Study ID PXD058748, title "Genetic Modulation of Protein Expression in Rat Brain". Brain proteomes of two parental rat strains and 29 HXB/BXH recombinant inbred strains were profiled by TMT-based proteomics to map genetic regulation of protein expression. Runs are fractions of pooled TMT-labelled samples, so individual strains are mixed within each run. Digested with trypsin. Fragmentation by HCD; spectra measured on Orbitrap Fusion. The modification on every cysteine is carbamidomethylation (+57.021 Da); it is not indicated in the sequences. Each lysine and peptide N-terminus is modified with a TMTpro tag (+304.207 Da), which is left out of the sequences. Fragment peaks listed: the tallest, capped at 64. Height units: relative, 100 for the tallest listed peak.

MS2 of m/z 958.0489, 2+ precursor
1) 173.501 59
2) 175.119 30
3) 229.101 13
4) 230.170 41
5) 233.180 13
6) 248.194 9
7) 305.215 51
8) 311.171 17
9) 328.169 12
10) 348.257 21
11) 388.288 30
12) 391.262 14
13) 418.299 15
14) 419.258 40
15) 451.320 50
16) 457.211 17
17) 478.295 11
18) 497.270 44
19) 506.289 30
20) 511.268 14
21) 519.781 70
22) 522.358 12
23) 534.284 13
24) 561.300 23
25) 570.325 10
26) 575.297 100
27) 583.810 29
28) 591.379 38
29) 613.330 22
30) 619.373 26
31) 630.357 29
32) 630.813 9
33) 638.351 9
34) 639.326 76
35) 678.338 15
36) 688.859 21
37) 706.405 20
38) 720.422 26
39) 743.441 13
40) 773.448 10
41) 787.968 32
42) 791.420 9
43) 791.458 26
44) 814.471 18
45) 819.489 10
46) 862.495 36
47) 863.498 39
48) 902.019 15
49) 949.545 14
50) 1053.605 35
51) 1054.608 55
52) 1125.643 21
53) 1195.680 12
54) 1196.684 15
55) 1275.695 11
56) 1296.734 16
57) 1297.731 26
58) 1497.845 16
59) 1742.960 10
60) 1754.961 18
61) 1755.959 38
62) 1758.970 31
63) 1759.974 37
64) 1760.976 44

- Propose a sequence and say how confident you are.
  NSLTAAPVNLPGTSLR
Confidence: 99%

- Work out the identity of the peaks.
  175.119	y1
305.215	intact tag
311.171	int. PVN
391.262	a1
419.258	b1
478.295	a2
506.289	b2
591.379	a3
613.330	y6-NH3
619.373	b3
630.357	y6
720.422	b4
743.441	y7
773.448	b5-H2O
791.458	b5
862.495	b6
863.498	b6 isotope
949.545	parent-NH3++
1053.605	y10
1195.680	y12
1196.684	y12 isotope
1296.734	y13

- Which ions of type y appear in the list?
  y1, y6, y7, y10, y12 and y13.

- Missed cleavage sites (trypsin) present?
  Missed cleavages: none.

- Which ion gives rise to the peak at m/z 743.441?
  Ion: y7. m/z: 743.441. Corresponds to the last 7 residues (LPGTSLR), charge 1+.

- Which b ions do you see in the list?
  b1, b2, b3, b4, b5 and b6.